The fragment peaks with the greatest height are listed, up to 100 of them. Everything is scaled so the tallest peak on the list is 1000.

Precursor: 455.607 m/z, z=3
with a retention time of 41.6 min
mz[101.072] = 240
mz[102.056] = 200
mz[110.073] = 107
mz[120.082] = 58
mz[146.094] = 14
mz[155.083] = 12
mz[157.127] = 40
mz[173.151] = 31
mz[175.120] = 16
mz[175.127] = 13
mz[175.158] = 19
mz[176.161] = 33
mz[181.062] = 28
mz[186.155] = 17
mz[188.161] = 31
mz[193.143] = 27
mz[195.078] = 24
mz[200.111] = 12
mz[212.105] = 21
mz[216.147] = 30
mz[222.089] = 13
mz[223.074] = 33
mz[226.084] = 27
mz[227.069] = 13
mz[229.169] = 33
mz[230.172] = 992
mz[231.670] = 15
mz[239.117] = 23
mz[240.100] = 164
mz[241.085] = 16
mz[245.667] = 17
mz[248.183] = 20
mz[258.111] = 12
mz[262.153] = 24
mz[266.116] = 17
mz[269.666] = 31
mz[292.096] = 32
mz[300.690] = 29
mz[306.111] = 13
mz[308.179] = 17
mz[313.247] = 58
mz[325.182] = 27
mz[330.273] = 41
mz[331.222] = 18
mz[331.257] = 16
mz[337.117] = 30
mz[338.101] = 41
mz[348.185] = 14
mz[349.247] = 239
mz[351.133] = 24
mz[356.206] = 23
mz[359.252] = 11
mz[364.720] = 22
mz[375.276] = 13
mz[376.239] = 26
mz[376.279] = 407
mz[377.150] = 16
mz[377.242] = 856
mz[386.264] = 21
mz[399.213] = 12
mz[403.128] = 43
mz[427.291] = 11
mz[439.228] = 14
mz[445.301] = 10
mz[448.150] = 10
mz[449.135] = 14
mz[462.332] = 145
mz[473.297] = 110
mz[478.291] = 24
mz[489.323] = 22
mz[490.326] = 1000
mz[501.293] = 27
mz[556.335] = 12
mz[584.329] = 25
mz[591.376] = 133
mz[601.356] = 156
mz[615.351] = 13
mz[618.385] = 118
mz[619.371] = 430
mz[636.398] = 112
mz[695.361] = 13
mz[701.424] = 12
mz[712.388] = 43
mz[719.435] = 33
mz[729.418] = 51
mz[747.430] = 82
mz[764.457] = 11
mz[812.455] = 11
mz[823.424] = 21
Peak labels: 101.072 imm. Q, 102.056 imm. E, 120.082 imm. F, 230.172 cleaved tag, 240.100 internal EQ-18, 245.667 y2^2+, 258.111 internal EQ, 349.247 a1, 359.252 y1-17, 376.279 y1, 377.242 b1, 462.332 a2, 473.297 y2-17, 490.326 b2, 591.376 a3, 601.356 b3-18, 618.385 y3, 619.371 b3, 719.435 a4, 729.418 b4-18, 747.430 b4
Top hit: (+229.16)-FLEQQNK(+229.16)
Assignment confidence: high, 99%
Modifications: a TMT 6/10/11-plex tag on the N-terminus and a TMT 6/10/11-plex tag on K7 | Monoisotopic mass: 1363.7865 Da | Matched intensity: 76% | Bond coverage: 6 of 6 | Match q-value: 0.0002 | Observed mass: 1363.799 Da | Stretches of unproven order: none

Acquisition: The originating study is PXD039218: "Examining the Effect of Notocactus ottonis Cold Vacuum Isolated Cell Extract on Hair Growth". Digestion enzyme: trypsin. Acquired on Q Exactive with HCD.